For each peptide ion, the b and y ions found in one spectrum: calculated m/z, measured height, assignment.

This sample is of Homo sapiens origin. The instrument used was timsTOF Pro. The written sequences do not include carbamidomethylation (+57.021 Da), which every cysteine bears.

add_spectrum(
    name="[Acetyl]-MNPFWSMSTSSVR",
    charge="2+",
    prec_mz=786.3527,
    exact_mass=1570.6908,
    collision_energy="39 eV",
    x=np.array([288.101, 448.251, 854.404, 1040.483, 1187.551, 1284.604, 636.331, 767.372]),
    intensity=np.array([1000, 954, 942, 860, 558, 558, 314, 256]),
    assignment=["b2+", "y4+", "y8+", "y9+", "y10+", "y11+", "y6+", "y7+"]
)

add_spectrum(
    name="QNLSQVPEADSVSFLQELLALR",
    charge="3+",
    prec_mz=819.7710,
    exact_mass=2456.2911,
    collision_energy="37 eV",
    x=np.array([670.352, 443.225, 955.594, 894.481, 585.408, 1189.694, 551.835, 714.451, 472.324, 1082.511, 1102.662, 356.193, 842.509, 1288.762, 359.240, 1490.821]),
    intensity=np.array([1000, 993, 985, 821, 709, 672, 664, 537, 500, 455, 433, 396, 373, 313, 179, 157]),
    assignment=["b6+", "b4+", "y8+", "y16++", "y5+", "y10+", "y9++", "y6+", "y4+", "b10+", "y9+", "b3+", "y7+", "y11+", "y3+", "y13+"]
)

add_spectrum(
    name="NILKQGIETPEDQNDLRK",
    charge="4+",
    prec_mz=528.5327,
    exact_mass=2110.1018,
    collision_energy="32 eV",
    x=np.array([416.298, 509.252, 444.730, 557.778, 645.368, 612.335, 821.905, 531.325, 1344.639, 597.372, 896.520, 654.393, 1114.549, 608.302, 773.426, 1017.496]),
    intensity=np.array([1000, 965, 948, 852, 835, 809, 765, 644, 548, 478, 478, 435, 417, 409, 191, 165]),
    assignment=["y3+", "y8++", "y7++", "y9++", "y5+", "b11++", "y14++", "y4+", "y11+", "b5+", "b8+", "b6+", "y9+", "y10++", "y6+", "y8+"]
)

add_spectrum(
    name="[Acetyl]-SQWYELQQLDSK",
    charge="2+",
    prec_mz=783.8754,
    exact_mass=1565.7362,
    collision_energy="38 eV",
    x=np.array([444.188, 1123.563, 831.457, 960.500, 349.172, 718.373, 607.251, 258.108, 590.314, 462.256, 1309.642, 977.436, 736.294, 234.145, 849.378, 1218.579, 1105.495]),
    intensity=np.array([1000, 715, 627, 523, 430, 423, 362, 304, 177, 173, 156, 113, 108, 72, 72, 68, 16]),
    assignment=["b3+", "y9+", "y7+", "y8+", "y3+", "y6+", "b4+", "b2+", "y5+", "y4+", "y10+", "b7+", "b5+", "y2+", "b6+", "b9+", "b8+"]
)

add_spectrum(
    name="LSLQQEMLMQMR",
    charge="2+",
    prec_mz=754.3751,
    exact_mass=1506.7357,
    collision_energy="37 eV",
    x=np.array([565.258, 1194.543, 830.408, 809.383, 434.218, 1066.484, 699.367, 570.325, 678.343, 1307.627, 938.426]),
    intensity=np.array([1000, 620, 563, 493, 479, 472, 458, 303, 253, 211, 63]),
    assignment=["y4+", "y9+", "b7+", "y6+", "y3+", "y8+", "b6+", "b5+", "y5+", "y10+", "y7+"]
)

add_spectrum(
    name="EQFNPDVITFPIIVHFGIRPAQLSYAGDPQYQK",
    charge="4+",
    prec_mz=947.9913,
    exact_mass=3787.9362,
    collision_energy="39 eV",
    x=np.array([1373.229, 943.452, 1194.627, 663.346, 405.177, 946.487, 906.432, 1088.550, 258.108, 1020.021, 1299.695, 1138.085, 731.299, 438.235]),
    intensity=np.array([1000, 683, 658, 617, 608, 575, 550, 550, 500, 500, 458, 417, 408, 217]),
    assignment=["y24++", "b8+", "y21++", "y5+", "b3+", "y17++", "y8+", "y19++", "b2+", "y18++", "y23++", "y20++", "b6+", "y3+"]
)